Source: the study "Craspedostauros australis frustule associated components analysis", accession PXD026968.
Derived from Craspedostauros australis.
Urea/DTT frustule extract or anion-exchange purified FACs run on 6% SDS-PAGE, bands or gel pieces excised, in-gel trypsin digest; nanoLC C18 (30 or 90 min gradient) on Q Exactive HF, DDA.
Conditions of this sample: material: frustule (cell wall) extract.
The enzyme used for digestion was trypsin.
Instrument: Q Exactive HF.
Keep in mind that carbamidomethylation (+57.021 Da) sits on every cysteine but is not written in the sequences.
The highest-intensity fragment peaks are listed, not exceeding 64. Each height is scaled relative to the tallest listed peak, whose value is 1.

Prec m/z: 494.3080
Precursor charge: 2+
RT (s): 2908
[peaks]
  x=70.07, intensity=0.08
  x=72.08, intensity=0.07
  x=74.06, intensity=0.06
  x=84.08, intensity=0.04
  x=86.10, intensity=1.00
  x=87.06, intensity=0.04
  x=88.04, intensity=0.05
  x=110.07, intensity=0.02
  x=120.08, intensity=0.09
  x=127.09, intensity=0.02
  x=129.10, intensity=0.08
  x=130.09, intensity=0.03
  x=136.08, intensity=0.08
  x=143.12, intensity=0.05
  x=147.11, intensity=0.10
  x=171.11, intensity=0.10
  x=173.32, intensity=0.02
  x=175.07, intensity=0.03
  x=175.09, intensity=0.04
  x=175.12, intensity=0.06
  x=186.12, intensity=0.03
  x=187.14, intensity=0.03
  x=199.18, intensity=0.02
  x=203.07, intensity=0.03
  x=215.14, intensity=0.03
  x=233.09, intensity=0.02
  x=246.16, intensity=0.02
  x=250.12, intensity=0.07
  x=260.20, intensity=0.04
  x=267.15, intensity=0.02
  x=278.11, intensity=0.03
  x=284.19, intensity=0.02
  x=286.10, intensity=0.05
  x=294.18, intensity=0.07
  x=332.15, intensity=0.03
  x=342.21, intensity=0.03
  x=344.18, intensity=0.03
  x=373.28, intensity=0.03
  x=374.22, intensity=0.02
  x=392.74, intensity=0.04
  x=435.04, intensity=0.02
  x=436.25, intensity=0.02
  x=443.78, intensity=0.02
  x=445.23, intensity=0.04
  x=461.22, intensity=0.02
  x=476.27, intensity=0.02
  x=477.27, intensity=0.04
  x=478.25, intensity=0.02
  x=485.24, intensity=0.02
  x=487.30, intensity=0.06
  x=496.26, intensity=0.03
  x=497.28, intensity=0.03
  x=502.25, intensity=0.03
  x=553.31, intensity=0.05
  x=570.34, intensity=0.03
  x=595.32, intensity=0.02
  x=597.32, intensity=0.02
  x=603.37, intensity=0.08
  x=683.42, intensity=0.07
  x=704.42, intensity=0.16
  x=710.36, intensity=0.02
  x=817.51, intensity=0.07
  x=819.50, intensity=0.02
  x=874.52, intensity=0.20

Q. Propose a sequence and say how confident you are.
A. LGLTTEILK
Conf.: 99%

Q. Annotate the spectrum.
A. 147.11 (y1) | 260.20 (y2) | 373.28 (y3) | 603.37 (y5) | 704.42 (y6) | 817.51 (y7) | 874.52 (y8) | 171.11 (b2) | 284.19 (b3) | 129.10 (y1-H2O) | 130.09 (y1-NH3) | 597.32 (b6-H2O) | 143.12 (a2) | 187.14 (int. LT-CO) | 215.14 (int. LT) | 332.15 (int. TTE) | 344.18 (int. TEI) | 445.23 (int. LTTE) | 74.06 (immonium T) | 84.08 (immonium K-NH3) | 86.10 (immonium L/I)

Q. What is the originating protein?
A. Uncharacterized protein (CAUS1442_LOCUS8362, A0A7R9WVT8), residues 67 to 75.

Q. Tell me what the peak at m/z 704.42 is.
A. m/z 704.42 = y6; the last 6 residues (TTEILK), charge 1+.